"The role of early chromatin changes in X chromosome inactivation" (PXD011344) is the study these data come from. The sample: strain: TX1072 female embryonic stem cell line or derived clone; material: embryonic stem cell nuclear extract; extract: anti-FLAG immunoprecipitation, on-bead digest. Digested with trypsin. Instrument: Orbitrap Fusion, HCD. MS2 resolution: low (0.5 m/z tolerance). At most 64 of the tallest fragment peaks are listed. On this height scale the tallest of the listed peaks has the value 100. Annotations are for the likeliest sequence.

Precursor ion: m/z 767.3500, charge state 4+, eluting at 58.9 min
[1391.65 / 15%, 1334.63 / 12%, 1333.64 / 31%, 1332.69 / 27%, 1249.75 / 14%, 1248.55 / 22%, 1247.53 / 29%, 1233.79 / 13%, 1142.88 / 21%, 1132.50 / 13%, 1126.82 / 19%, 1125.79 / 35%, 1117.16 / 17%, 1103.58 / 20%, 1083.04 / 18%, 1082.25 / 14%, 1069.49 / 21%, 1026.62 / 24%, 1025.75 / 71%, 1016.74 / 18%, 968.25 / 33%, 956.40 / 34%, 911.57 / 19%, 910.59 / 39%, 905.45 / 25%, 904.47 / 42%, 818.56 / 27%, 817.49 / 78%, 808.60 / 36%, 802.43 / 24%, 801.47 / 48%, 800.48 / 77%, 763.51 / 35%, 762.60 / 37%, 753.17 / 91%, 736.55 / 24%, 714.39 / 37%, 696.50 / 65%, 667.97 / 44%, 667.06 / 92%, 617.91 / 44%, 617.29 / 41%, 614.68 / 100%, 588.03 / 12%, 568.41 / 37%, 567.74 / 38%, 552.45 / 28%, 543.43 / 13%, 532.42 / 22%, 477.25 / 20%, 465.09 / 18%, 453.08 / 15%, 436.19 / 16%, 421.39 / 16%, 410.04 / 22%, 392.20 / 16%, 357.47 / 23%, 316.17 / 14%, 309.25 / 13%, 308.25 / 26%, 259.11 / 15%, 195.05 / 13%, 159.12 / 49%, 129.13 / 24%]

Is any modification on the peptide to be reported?
No reportable modification.

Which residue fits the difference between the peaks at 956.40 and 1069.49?
The spacing comes out at 113.09. That corresponds to leucine or isoleucine (L/I), residue mass 113.08.

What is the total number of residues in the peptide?
Peptide length = 28 residues.

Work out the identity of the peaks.
129.13 -> a1 or y1-H2O; 159.12 -> immonium W; 259.11 -> y2-NH3; 477.25 -> y4; 696.50 -> y14 2+; 714.39 -> b6; 753.17 -> y15 2+; 817.49 -> y16 2+; 904.47 -> b8; 905.45 -> b8 isotope; 910.59 -> y17 2+; 956.40 -> y9; 968.25 -> y18 2+; 1025.75 -> y19 2+; 1069.49 -> y10; 1082.25 -> y20 2+; 1125.79 -> y21 2+; 1132.50 -> b10; 1142.88 -> b21 2+; 1247.53 -> b11; 1248.55 -> b11 isotope; 1334.63 -> y13; 1391.65 -> y14

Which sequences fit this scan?
1) RLSENNCSLDDWEIGAGHLSSSAFNSEK, 0.99

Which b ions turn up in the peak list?
b6, b8, b10, b11 and b21.

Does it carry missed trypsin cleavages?
1, on the C-terminal side of R1.

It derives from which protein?
LIM domain and actin-binding protein 1 (Lima1, Q9ERG0), residues 223 to 250.